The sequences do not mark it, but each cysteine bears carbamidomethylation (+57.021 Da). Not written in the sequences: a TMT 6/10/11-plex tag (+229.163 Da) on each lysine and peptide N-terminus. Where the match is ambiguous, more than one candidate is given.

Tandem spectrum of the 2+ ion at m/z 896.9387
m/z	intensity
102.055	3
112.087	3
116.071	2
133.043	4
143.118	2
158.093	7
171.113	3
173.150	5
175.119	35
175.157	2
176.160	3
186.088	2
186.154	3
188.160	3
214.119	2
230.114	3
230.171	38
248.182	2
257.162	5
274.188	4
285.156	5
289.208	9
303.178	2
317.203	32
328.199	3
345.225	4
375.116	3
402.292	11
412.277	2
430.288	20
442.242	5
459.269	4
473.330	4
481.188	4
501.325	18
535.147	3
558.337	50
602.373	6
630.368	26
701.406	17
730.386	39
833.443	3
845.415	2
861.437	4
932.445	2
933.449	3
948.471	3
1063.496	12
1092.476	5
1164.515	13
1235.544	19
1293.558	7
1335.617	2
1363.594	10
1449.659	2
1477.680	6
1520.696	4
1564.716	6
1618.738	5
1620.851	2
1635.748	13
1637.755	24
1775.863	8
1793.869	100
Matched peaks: y1 +R 175.119 | y2 +V 274.188 | y3 +A 345.225 | y4 +N 459.269 | y5 +V 558.337 | y7 +GD 730.386 | y8 +D 845.415 | y9 +S 932.445 | y10 +C 1092.476 | y13 +AEA 1363.594 | b1 +S 317.203 | b2 +L 430.288 | b3 +A 501.325 | b4 +E 630.368 | b5 +A 701.406 | b6 +C 861.437 | b7 +S 948.471 | b8 +D 1063.496 | b10 +GD 1235.544 | y1-NH3 158.093 | y2-NH3 257.162 | y3-NH3 328.199 | y4-NH3 442.242 | b2-H2O 412.277 | a1 289.208 | a2 402.292 | a3 473.330 | a4 602.373 | a6 833.443 | internal AV-CO 143.118 | internal AV 171.113 | internal NA 186.088 | internal VN 214.119 | internal VNA 285.156 | internal SDGD 375.116 | E immonium 102.055 | R-NH3 immonium 112.087 | C(cam) immonium 133.043 | whole tag 230.171
Best hit: SLAEACSDGDVNAVR
ID confidence: 0.99
Modifications: only the fixed ones | Molecular formula: C69[13C]4H122N21[15N]O28S | Share of listed intensity explained: 65% | Bond coverage: 13 of 14 | Protein's organism: Homo sapiens | Neutral mass: 1791.863 Da | Order not fixed by the main ion series: G9-D10

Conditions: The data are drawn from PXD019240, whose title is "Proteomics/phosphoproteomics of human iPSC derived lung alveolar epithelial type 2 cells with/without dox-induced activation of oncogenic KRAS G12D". The sample under study is from Homo sapiens. Recorded for this sample: strain: iPSC line with NKX2-1 GFP and SFTPC tdTomato reporters; material: iPSC-derived alveolar epithelial type 2 cells; genotype: doxycycline-inducible KRAS G12D in AAVS1; extract: whole proteome; tmt mix: doxycycline vs vehicle. enzyme=trypsin. The instrument was Q Exactive HF-X. Fragment m/z values are singly charged equivalents where a charge could be assigned, and as recorded otherwise.